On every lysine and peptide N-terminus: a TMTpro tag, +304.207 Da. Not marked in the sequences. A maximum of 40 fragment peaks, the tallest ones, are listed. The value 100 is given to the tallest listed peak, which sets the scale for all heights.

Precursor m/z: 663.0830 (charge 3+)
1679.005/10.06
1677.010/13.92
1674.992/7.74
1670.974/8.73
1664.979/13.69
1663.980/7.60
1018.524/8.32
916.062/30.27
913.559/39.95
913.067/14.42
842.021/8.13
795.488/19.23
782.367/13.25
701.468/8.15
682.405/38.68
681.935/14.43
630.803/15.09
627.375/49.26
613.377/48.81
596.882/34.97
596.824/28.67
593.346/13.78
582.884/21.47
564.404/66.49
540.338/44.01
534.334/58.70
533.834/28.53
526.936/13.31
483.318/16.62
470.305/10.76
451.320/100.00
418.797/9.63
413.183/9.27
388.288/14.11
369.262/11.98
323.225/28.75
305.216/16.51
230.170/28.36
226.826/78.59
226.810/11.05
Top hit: KVENILGSSK
Estimated confidence: very strong, 99%
Mods: only the fixed ones
Chemical formula: C70[13C]21H158N16[15N]6O25
Precursor error: -1.2 ppm
Bonds covered: 8 of 9
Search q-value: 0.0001
Organism: Bdellovibrio bacteriovorus
Observed mass: 1986.227 Da
Order not shown by the fragments: none
Peak identities:
1679.005/10.06 [?]
1677.010/13.92 [?]
1674.992/7.74 [?]
1670.974/8.73 [?]
1664.979/13.69 [?]
1663.980/7.60 [?]
1018.524/8.32 [?]
916.062/30.27 [?]
913.559/39.95 [?]
913.067/14.42 [?]
842.021/8.13 [?]
795.488/19.23 [y5]
782.367/13.25 [?]
701.468/8.15 [?]
682.405/38.68 [y4]
681.935/14.43 [b7^2]
630.803/15.09 [?]
627.375/49.26 [?]
613.377/48.81 [?]
596.882/34.97 [b5^2]
596.824/28.67 [?]
593.346/13.78 [?]
582.884/21.47 [?]
564.404/66.49 [?]
540.338/44.01 [b4^2]
534.334/58.70 [?]
533.834/28.53 [?]
526.936/13.31 [?]
483.318/16.62 [b3^2]
470.305/10.76 [?]
451.320/100.00 [y1]
418.797/9.63 [b2^2]
413.183/9.27 [?]
388.288/14.11 [?]
369.262/11.98 [b1^2]
323.225/28.75 [?]
305.216/16.51 [tag ion]
230.170/28.36 [?]
226.826/78.59 [?]
226.810/11.05 [?]

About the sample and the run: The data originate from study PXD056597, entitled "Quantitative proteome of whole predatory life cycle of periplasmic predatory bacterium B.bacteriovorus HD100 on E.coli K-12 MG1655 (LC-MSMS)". The sample derives from Bdellovibrio bacteriovorus HD100. The sample: strain: HD100 and K-12 MG1655; material: cell pellet; genotype: wild type; medium: Ca/HEPES buffer. The proteins underwent trypsin digestion. Run on Orbitrap Fusion Lumos.